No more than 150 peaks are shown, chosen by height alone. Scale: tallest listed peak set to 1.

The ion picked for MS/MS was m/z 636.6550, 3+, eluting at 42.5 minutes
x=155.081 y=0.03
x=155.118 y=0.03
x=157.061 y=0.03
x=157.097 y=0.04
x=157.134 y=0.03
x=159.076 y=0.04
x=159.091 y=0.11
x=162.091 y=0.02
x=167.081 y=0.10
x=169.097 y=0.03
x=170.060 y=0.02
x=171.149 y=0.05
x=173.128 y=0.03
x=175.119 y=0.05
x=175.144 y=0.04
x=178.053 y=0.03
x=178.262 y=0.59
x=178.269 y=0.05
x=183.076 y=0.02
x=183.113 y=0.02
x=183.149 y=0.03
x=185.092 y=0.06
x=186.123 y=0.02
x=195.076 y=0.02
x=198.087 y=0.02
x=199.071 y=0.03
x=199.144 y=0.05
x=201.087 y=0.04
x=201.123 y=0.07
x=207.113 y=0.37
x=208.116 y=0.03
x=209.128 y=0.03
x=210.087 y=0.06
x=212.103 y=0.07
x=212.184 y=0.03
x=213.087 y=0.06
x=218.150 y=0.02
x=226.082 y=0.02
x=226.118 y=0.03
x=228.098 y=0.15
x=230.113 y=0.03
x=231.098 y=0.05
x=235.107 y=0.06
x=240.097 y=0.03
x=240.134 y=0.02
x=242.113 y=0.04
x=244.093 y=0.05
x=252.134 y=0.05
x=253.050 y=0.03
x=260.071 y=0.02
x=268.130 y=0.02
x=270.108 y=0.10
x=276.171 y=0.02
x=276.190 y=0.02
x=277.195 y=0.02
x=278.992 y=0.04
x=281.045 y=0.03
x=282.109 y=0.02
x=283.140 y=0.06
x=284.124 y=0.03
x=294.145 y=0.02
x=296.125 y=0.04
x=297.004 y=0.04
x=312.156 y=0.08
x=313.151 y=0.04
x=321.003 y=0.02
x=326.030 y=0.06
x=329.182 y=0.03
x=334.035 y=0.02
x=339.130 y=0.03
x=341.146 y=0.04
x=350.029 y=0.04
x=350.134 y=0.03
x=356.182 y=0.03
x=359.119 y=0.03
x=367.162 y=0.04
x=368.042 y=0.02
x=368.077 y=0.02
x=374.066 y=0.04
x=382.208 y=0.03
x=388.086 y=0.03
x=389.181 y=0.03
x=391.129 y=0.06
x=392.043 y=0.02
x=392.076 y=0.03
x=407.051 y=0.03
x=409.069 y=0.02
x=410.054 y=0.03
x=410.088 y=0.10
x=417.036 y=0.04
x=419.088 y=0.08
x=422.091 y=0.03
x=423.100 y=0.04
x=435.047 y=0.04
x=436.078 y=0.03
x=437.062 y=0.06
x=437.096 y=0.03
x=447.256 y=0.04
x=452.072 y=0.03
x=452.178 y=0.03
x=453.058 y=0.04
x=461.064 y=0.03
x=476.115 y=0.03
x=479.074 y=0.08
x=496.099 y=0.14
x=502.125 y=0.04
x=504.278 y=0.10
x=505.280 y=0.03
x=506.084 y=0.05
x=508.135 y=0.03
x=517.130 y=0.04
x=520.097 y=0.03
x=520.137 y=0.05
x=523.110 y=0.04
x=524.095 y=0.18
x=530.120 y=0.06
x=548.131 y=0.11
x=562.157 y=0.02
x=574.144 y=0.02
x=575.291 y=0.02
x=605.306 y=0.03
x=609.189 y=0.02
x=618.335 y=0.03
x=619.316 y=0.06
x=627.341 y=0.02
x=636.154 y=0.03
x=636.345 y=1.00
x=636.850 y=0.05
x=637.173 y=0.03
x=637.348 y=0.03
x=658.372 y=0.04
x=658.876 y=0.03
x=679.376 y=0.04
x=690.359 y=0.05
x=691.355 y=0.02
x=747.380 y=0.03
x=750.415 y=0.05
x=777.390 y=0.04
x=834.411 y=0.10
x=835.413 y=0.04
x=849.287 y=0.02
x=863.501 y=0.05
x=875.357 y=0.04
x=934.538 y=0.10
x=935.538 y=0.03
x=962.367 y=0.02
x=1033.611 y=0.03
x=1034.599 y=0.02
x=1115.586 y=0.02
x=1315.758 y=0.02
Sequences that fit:
1. SFDQDPANVALADAFKAK, 0.90
Modified residues: none; Formula: C85H130N22O28; Error: +0.4 ppm; Explained intensity: 12%; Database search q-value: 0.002; Neutral mass: 1906.943 Da; Order taken from the database: S1-F2, Q4-D5, P6-N8, D13-K16, A17-K18
Peak labels:
ion	m/z
y2	218.150
y6	679.376
y7	750.415
y8	863.501
y9	934.538
y10	1033.611
y13 2+	658.372
b2	235.107
b3	350.134
b8	875.357
y2-NH3	201.123
a2	207.113
a2 13C	208.116
y13 2+ 13C	658.876
y9 13C	935.538

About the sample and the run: The digesting enzyme was trypsin. Peptides were fragmented with HCD and the spectra were recorded on Orbitrap Fusion Lumos.